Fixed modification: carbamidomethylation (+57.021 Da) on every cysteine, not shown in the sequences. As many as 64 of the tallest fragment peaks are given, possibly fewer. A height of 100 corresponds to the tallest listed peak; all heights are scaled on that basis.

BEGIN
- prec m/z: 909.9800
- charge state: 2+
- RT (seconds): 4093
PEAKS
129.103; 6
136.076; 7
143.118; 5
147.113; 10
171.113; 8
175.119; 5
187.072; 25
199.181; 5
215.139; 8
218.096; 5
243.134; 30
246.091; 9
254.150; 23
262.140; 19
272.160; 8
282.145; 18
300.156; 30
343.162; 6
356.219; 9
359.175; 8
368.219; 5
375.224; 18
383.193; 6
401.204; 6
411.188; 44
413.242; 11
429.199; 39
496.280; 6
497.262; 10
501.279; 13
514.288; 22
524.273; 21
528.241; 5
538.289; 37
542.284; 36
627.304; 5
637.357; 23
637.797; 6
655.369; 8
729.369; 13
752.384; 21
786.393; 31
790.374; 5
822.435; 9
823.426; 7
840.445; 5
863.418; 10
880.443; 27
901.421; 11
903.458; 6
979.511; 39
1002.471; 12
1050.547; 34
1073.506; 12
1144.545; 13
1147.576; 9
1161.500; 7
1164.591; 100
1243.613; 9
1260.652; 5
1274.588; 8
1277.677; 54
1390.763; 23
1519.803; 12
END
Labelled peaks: 147.113 [y1 +K]; 262.140 [y2 +D]; 375.224 [y3 +L]; 538.289 [y4 +Y]; 637.357 [y5 +V]; 752.384 [y6 +D]; 880.443 [y7 +Q]; 979.511 [y8 +V]; 1050.547 [y9 +A]; 1164.591 [y10 +N]; 1277.677 [y11 +I]; 1390.763 [y12 +L]; 1519.803 [y13 +E]; 187.072 [b2 +EG]; 300.156 [b3 +I]; 429.199 [b4 +E]; 542.284 [b5 +L]; 655.369 [b6 +I]; 840.445 [b8 +NA]; 129.103 [y1-H2O]; 863.418 [y7-NH3]; 1147.576 [y10-NH3]; 1260.652 [y11-NH3]; 282.145 [b3-H2O]; 411.188 [b4-H2O]; 524.273 [b5-H2O]; 822.435 [b8-H2O]; 823.426 [b8-NH3]; 272.160 [a3]; 401.204 [a4]; 514.288 [a5]; 143.118 [internal-GI-CO]; 171.113 [internal-GI]; 215.139 [internal-IE-CO]; 243.134 [internal-IE]; 343.162 [internal-VQD]; 356.219 [internal-IEL]; 413.242 [internal-GIEL]; 136.076 [Imm-Y]
First choice: EGIELINAVQDVYLDK [firm]
Mods: none
Chemical formula: C81H131N19O28
Precursor error: +2.4 ppm
Intensity explained: 77%
Backbone bonds with an ion: 14 of 15
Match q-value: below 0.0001
Source protein: fructose-bisphosphate aldolase (fbaB, A0A6L9JLD9)
Location: 329-344
Taxon: Photorhabdus laumondii

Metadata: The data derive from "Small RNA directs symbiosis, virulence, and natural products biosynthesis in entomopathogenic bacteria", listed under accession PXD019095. Species: Photorhabdus laumondii. The sample was digested using trypsin. Measurements were performed with Q Exactive as the instrument.